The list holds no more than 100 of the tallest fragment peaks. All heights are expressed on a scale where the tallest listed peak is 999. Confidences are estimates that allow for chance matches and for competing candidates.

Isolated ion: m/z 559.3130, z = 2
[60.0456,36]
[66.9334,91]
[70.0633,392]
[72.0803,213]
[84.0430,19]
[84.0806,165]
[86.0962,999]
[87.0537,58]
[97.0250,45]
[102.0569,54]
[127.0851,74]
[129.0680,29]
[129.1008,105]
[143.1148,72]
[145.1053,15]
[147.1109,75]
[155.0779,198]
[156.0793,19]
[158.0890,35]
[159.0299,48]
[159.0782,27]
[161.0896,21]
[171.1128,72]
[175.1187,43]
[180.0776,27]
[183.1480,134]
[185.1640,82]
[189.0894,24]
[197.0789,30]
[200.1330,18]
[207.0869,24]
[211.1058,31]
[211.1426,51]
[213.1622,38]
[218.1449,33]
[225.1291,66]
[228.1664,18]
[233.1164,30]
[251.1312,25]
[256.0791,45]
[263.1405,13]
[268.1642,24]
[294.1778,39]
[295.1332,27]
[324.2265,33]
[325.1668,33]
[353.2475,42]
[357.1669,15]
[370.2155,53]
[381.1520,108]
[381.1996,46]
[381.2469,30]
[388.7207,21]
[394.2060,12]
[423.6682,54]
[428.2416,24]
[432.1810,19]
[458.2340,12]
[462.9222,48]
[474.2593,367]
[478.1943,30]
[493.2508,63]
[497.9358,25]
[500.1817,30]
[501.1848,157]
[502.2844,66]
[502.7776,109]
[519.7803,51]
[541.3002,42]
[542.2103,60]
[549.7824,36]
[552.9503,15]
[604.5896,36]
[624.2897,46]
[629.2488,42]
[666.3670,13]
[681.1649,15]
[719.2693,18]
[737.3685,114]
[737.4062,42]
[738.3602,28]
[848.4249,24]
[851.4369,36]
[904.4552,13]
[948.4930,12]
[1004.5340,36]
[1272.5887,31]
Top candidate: IGPILNEYAK
Conf.: 98%
Mods: none; Chemical formula: C52H84N12O15; Monoisotopic mass: 1116.6179 Da; Bond coverage: 8 of 9; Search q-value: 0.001; Order taken from the database: N6-E7
Peak identities: immonium L/I 86.0962 | immonium P 70.0633 | y8^2+ 474.2593 | immonium K-17 84.0806 | y6 737.3685 | y9^2+ 502.7776 | y1-18 129.1008 | y1 147.1109 | b2 171.1128 | a2 143.1148 | immonium N 87.0537 | y5 624.2897 | b7 737.4062 | y9 1004.5340 | int PIL 324.2265 | y2 218.1449 | b4 381.2469 | b3 268.1642 | immonium E-18 84.0430

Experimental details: Sample origin: Brassica oleracea var. italica. Recorded for this sample: material: seedlings. Digestion protease: trypsin. Fragmentation by HCD; spectra measured on 6550 iFunnel Q-TOF LC/MS.